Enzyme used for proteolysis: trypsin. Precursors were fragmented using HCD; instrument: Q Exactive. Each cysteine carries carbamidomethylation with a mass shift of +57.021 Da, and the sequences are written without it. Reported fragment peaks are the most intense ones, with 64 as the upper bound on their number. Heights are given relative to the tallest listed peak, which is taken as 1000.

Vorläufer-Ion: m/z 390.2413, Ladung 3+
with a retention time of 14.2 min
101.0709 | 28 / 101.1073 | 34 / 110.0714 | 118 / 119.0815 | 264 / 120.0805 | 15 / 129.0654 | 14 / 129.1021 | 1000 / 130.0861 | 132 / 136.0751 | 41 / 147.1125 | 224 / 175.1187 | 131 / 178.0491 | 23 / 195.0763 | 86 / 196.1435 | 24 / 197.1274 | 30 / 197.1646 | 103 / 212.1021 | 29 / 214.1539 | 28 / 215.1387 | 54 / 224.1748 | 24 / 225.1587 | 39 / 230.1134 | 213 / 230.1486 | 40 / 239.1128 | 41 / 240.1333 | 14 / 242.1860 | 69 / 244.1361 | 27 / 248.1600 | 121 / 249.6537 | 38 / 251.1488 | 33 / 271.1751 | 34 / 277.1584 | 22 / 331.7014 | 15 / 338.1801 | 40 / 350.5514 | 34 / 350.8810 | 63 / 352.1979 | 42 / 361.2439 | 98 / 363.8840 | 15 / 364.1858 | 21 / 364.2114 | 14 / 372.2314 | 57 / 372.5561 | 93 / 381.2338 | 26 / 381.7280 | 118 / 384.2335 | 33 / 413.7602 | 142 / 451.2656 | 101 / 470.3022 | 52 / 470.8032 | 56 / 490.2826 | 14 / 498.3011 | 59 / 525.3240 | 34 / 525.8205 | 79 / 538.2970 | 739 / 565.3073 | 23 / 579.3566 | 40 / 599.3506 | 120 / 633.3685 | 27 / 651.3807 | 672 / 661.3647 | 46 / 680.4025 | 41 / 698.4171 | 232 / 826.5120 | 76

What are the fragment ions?
imm Q 101.0709, imm K 101.1073, imm H 110.0714, y1-H2O 129.1021, y1-NH3 130.0861, y1 147.1125, b2-H2O 212.1021, b2 230.1134, y2-H2O 230.1486, y2 248.1600, y4^2+ 249.6537, int. VTH 338.1801, int. THL 352.1979, y3 361.2439, parent-H2O^3+ 384.2335, y7^2+ 413.7602, int. VTHL 451.2656, y8^2+ 470.3022, y8^2+ 13C 470.8032, y4 498.3011, y9-H2O^2+ 525.3240, y9-NH3^2+ 525.8205, y5 599.3506, y6-H2O 680.4025, y6 698.4171, y7 826.5120

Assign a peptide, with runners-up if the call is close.
TQIKVTHLTK
Match confidence: firm